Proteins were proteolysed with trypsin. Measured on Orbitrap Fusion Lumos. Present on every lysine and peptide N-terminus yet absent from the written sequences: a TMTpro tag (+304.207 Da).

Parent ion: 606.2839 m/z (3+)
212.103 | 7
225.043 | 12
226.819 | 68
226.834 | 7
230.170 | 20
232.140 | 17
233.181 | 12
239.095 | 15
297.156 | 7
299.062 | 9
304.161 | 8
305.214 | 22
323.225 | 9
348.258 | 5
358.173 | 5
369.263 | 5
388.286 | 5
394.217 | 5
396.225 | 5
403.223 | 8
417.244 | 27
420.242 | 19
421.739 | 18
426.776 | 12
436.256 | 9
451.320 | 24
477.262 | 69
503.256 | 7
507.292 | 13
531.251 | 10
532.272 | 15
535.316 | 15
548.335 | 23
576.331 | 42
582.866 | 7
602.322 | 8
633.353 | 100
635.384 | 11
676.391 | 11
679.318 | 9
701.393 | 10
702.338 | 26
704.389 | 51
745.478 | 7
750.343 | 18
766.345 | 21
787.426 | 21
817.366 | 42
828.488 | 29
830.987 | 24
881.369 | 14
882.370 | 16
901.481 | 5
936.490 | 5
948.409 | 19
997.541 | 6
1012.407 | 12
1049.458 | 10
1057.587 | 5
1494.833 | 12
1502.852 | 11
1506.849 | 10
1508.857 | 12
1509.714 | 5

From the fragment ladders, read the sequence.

Given a precursor m/z of 606.2839 and a charge of 3+, the neutral mass equals 1815.830 Da.

y ions: C-terminus first, starting mass water plus a proton (19.018):
y2 304.161: +285.143 = tentatively E + R, or V + W, order unknown
y3 417.244: +113.083 = L/I
y4 532.272: +115.028 = D
y6 766.345: +234.073 = tentatively M(+15.99) + S, order unknown
y7 881.369: +115.024 = D
y8 1012.407: +131.038 = M
MH+ - last y ion: 804.43 = an unread stretch

Stepping through the b ions from the N-terminus, beginning from a proton (1.007):
b1 420.242: +419.235 = D with the terminal +304.21
b2 477.262: +57.020 = G
b3 576.331: +99.069 = V
b4 633.353: +57.022 = G
b5 704.389: +71.036 = A

From b 704.389, y 1012.407 and the neutral mass: 101.05 = T

These singly charged ions give only part of the sequence: DGVGATMD[234.073]DL[285.143]. Any L could be I.

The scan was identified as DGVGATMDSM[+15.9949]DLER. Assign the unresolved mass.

SM[+15.9949] accounts for the 234.073 gap (calc. 234.067).
ER accounts for the 285.143 gap (calc. 285.144).
Calculated mass 1815.830 Da; observed 1815.830 Da.

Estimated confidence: almost certain
Ion assignments: 304.161 [y2]; 417.244 [y3]; 532.272 [y4]; 766.345 [y6]; 881.369 [y7]; 1012.407 [y8]; 420.242 [b1]; 477.262 [b2]; 576.331 [b3]; 633.353 [b4]; 704.389 [b5]; 702.338 [y6-CH4SO]; 817.366 [y7-CH4SO]; 948.409 [y8-CH4SO]; 1049.458 [y9-CH4SO]; 787.426 [b6-H2O]; 548.335 [a3]; 676.391 [a5]; 305.214 [whole tag]; 882.370 [y7 isotope]